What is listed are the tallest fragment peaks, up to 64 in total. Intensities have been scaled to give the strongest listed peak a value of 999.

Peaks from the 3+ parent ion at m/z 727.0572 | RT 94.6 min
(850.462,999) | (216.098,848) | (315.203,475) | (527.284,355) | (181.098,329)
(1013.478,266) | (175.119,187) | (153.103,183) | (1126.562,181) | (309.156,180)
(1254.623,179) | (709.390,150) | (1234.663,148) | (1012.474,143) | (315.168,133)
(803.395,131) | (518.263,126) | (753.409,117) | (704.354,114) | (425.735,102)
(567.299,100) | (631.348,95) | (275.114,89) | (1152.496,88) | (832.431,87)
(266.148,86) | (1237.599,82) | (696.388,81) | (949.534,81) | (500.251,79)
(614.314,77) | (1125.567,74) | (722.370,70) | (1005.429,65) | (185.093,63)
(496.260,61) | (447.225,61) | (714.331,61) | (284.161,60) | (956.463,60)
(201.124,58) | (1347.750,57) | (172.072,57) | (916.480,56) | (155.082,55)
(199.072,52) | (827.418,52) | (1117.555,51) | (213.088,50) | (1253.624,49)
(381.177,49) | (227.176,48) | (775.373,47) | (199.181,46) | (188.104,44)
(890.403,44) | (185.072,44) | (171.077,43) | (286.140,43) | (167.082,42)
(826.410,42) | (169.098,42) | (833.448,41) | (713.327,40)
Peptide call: TNVPSVYAIGDLVPGPMLAHK (highly likely)
Calculated mass: 2178.1507 Da
Precursor error: -0.4 ppm
Source protein: Dihydrolipoyl dehydrogenase (CHLRE_18g749847v5, A8J1T4)
Protein's organism: Chlamydomonas reinhardtii
Order taken from the database: T1-N2, P4-A8, G10-D11, P16-K21
Fragment matches: 696.388 [y6], 753.409 [y7], 850.462 [y8], 425.735 [y8^2+], 949.534 [y9], 1234.663 [y12], 1347.750 [y13], 216.098 [b2], 315.168 [b3], 1117.555 [b11], 199.072 [b2-NH3], 188.104 [a2], 284.161 [int VPS], 286.140 [int IGD], 447.225 [int PSVY], 496.260 [int PGPML], 518.263 [int PSVYA], 567.299 [int PGPMLA], 631.348 [int PSVYAI]

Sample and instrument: Taxonomy: Chlamydomonas reinhardtii. The study examines how the LHC-like protein LHL4, induced by UV-B and blue light photoreceptor signalling in Chlamydomonas reinhardtii, protects photosystem II under light stress. Crosslinking mass spectrometry was applied to LHL4-containing blue native gel bands from thylakoids to map its interaction with monomeric photosystem II core complexes. Digested with trypsin. Spectra were acquired on Orbitrap Exploris 480.